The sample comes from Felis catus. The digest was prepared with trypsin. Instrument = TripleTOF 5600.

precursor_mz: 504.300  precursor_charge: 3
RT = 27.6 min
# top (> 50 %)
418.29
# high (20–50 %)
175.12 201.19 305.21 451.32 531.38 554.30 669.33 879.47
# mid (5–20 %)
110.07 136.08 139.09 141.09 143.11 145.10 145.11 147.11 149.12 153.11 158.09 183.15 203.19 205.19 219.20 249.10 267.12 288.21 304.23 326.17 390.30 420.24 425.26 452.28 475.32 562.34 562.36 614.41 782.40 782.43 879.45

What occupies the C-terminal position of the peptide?
Arginine (R)

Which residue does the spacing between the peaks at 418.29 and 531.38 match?
Gap of 113.09 observed, consistent with residue mass 113.08 for leucine or isoleucine (L/I).

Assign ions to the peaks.
110.07 -> immonium H | 175.12 -> y1 | 288.21 -> y2 | 305.21 -> tag ion | 326.17 -> y5-H2O^2 | 390.30 -> a1 | 418.29 -> b1 | 425.26 -> y3 | 531.38 -> b2 | 554.30 -> y4 | 614.41 -> b3-H2O | 669.33 -> y5 | 782.43 -> y6 | 879.47 -> y7

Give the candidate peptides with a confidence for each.
[+304.2054]-IITPLDEHLR
Confidence: 0.99

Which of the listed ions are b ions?
b1 and b2.

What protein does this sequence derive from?
SH3 domain-containing protein (SH3D19, A0ABI7Y3N4), residues 753 to 762.

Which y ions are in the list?
y1, y2, y3, y4, y5, y6 and y7.

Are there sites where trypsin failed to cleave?
No site was missed.